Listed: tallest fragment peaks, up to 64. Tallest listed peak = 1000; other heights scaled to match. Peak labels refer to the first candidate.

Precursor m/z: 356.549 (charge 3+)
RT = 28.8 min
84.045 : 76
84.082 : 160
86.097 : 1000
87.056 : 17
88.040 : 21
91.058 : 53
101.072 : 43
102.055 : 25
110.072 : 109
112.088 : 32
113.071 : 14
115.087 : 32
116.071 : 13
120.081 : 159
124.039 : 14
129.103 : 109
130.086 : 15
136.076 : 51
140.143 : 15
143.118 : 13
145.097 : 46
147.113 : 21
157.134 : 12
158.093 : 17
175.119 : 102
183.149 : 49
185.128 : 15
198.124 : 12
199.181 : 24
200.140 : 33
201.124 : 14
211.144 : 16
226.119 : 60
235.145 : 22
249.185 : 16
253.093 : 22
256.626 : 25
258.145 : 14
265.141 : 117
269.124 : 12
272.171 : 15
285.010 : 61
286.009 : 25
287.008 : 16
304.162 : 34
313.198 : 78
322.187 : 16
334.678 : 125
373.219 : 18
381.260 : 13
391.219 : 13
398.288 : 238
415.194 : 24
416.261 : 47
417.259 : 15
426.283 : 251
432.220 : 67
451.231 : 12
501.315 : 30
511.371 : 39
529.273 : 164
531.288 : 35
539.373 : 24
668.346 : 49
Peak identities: {"imm E-H2O": 84.045, "imm L/I": 86.097, "imm Q": 101.072, "imm E": 102.055, "imm R-NH3": 112.088, "y1-NH3": 158.093, "y1": 175.119, "int(LP-CO)": 183.149, "int(PQ-CO)": 198.124, "int(LP)": 211.144, "int(PQ)": 226.119, "y4-NH3++": 256.626, "y4++": 265.141, "y2": 304.162, "b3": 313.198, "a4": 398.288, "y3-NH3": 415.194, "b4": 426.283, "y3": 432.220, "y4": 529.273}
Best hit: RVGLLPQER (high)
Modified residues: none
Formula: C46H82N16O13
Theoretical neutral mass: 1066.6247 Da
Share of listed intensity explained: 60%
Stretches of unproven order: R1-G3

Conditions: Protease for the digest: trypsin. Instrument: Q Exactive HF (fragmentation by HCD).